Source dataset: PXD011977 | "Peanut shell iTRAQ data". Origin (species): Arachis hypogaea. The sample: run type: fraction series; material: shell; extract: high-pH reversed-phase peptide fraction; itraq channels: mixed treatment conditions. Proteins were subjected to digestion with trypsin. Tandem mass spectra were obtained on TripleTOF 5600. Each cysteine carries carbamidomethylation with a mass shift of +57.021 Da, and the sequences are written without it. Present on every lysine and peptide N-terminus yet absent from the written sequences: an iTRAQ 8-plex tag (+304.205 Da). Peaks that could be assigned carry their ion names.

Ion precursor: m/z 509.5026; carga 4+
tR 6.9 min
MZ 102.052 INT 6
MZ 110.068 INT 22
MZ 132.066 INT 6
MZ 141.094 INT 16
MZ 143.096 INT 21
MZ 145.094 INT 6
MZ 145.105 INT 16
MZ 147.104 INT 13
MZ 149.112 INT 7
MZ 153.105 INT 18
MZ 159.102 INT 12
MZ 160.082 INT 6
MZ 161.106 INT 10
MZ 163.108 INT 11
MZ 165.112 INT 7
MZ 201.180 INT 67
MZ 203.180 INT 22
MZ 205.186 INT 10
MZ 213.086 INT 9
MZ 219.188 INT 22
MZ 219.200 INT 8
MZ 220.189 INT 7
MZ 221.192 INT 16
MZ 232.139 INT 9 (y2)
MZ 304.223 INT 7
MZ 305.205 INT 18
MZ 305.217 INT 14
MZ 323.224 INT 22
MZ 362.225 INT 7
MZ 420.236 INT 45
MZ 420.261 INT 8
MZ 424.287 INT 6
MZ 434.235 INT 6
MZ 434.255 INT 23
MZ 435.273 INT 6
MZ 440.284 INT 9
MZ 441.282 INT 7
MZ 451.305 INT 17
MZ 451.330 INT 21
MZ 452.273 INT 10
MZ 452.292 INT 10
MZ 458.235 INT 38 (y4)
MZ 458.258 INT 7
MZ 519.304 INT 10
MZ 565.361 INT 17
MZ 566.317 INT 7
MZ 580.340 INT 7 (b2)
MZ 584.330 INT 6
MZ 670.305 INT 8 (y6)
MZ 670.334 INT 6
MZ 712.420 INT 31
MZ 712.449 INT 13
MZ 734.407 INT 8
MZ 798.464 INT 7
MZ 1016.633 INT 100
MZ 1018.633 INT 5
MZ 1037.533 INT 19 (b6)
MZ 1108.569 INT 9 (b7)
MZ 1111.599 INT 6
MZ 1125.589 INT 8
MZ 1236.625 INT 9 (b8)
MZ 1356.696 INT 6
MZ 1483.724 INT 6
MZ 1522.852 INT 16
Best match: QFGREDAQEPDPEGR, probability 90%
Mods: only the fixed ones | Chemical formula: C78[13C]7H131N26[15N]O31 | Residues the ladder does not order: Q1-F2, G3-D6, P10-D11, P12-E13, G14-R15